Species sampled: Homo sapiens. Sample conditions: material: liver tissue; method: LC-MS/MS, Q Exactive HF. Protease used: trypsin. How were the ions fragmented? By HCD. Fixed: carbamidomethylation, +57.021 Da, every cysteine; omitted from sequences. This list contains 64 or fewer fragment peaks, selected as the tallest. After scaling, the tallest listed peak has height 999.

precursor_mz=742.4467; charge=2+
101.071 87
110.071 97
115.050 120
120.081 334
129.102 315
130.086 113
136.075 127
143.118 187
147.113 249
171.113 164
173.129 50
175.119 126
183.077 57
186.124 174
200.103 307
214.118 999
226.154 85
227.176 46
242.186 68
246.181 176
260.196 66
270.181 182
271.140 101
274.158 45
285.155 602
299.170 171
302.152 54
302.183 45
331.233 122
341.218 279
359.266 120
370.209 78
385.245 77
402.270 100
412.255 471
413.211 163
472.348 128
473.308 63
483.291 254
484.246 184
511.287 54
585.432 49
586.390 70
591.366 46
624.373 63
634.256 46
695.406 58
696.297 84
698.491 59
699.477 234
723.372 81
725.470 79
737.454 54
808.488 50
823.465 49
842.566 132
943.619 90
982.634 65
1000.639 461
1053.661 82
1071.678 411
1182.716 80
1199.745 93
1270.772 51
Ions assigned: Imm-Q = 101.071, b1 = 115.050, y1-18 = 129.102, y1-17 = 130.086, int(VA-28) = 143.118, y1 = 147.113, int(VA) = 171.113, a2 = 186.124, int(AQ) = 200.103, b2 = 214.118, int(LL) = 227.176, y2 = 246.181, int(AQA) = 271.140, b3 = 285.155, int(VAQ) = 299.170, y3 = 359.266, int(VAQA) = 370.209, int(GTLL) = 385.245, b4 = 413.211, y4 = 472.348, b5 = 484.246, y5 = 585.432, y12-18^2 = 591.366, b8-18 = 723.372, y8 = 842.566, y9 = 943.619, y10-18 = 982.634, y10 = 1000.639, y11-18 = 1053.661, y11 = 1071.678, y12-17 = 1182.716, y12 = 1199.745, y13 = 1270.772
Call: [+43.0058]-AVAQAGTVGTLLIVK - confident
Mods: carbamylation on the N-terminus
Theoretical neutral mass: 1482.8770 Da
Precursor error: +1.3 ppm
Explained intensity: 64%
Bond coverage: 12 of 14
Source protein: Triokinase/FMN cyclase (TKFC, Q3LXA3)
Protein positions: 95-109
Taxon: Homo sapiens
Measured neutral mass: 1482.879 Da
Residues whose order the peaks leave open: V8-T10